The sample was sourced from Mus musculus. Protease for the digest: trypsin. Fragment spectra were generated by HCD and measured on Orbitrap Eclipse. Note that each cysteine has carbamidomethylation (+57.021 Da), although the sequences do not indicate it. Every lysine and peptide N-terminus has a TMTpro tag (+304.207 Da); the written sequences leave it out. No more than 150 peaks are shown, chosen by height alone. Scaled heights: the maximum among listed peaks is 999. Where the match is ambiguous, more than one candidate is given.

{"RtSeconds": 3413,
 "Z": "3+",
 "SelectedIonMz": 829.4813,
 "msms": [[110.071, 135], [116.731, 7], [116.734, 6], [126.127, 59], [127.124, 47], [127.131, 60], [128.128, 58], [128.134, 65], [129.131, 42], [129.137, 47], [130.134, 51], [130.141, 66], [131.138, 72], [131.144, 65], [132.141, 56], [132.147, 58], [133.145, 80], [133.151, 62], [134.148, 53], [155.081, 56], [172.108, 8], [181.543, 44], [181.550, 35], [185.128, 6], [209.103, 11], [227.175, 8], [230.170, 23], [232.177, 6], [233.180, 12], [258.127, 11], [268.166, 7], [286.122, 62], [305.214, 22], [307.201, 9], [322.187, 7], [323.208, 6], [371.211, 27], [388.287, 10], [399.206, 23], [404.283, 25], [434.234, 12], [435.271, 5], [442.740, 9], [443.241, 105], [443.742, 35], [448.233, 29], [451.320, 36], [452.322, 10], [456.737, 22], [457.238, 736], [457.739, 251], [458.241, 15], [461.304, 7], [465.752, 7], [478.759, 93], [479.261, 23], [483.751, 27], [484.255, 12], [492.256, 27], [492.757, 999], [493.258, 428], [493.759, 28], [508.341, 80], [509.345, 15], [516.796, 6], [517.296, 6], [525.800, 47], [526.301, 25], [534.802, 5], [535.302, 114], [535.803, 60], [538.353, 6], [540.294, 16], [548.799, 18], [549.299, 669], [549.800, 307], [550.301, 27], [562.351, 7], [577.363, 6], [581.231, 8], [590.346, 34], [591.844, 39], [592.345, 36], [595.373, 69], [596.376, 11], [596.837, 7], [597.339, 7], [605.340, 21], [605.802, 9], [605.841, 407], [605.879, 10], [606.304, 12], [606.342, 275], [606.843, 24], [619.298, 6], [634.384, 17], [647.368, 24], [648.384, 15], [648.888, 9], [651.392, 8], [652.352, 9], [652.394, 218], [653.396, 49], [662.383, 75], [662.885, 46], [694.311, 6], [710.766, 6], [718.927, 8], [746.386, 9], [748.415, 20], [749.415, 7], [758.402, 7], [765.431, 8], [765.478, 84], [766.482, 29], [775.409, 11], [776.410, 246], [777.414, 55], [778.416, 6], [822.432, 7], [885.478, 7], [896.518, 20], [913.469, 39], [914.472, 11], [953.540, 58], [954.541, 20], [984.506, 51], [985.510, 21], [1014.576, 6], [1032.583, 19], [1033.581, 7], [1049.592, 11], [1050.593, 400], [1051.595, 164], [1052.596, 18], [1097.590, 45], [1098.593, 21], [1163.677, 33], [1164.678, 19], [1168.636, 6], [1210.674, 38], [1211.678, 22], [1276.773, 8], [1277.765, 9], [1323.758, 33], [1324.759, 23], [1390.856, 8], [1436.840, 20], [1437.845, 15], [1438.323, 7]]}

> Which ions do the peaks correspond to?
y1: 451.320
y2: 508.341
y3: 595.373
y4: 652.394
y5: 765.478
y6: 896.518
y7: 953.540
y8: 1050.593
y8++: 525.800
y9: 1163.677
b1: 404.283
b2: 461.304
b3: 590.346
b4: 647.368
b5: 776.410
b6: 913.469
b6++: 457.238
b7: 984.506
b7++: 492.757
b8: 1097.590
b8++: 549.299
b9: 1210.674
b9++: 605.841
b10: 1323.758
b10++: 662.383
b11: 1436.840
b11++: 718.927
y3-H2O: 577.363
y4-H2O: 634.384
y8-H2O: 1032.583
y8-H2O++: 516.796
b5-H2O: 758.402
b6-H2O++: 448.233
b7-H2O++: 483.751
b8-H2O++: 540.294
b9-H2O++: 596.837
a3: 562.351
a5: 748.415
a6: 885.478
internal PG: 155.081
internal AI: 185.128
internal HA: 209.103
internal IL: 227.175
internal LPG: 268.166
internal PGM: 286.122
internal HAI: 322.187
internal LPGM: 399.206
internal HAIL: 435.271
H immonium: 110.071
whole tag: 305.214
reporter ion: 126.127
reporter ion: 127.124
reporter ion: 127.131
reporter ion: 128.128
reporter ion: 128.134
reporter ion: 129.131
reporter ion: 129.137
reporter ion: 130.134
reporter ion: 130.141
reporter ion: 131.138
reporter ion: 131.144
reporter ion: 132.141
reporter ion: 132.147
reporter ion: 133.145
reporter ion: 133.151
reporter ion: 134.148
y1 isotope: 452.322
b6++ isotope: 457.739
b6++ 2nd isotope: 458.241
b7-H2O++ isotope: 484.255
b7++ isotope: 493.258
b7++ 2nd isotope: 493.759
y2 isotope: 509.345
y8-H2O++ isotope: 517.296
y8++ isotope: 526.301
b8++ isotope: 549.800
b8++ 2nd isotope: 550.301
y3 isotope: 596.376
b9-H2O++ isotope: 597.339
b9++ isotope: 606.342
b9++ 2nd isotope: 606.843
y4 isotope: 653.396
b10++ isotope: 662.885
a5 isotope: 749.415
y5 isotope: 766.482
b5 isotope: 777.414
b5 2nd isotope: 778.416
b6 isotope: 914.472
y7 isotope: 954.541
b7 isotope: 985.510
y8-H2O isotope: 1033.581
y8 isotope: 1051.595
y8 2nd isotope: 1052.596
b8 isotope: 1098.593
y9 isotope: 1164.678
b9 isotope: 1211.678
b10 isotope: 1324.759
b11 isotope: 1437.845

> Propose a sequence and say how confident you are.
VGEGEHAILLLPGMLGSGK
Assignment confidence: 99%
Next best: none close

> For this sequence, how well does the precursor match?
Theory gives m/z 829.4814; the error is then -0.1 ppm.

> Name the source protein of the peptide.
Serine hydrolase BPHL (Bphl, Q8R164), residues 56 to 74.

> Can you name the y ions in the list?
y1, y2, y3, y4, y5, y6, y7, y8 and y9.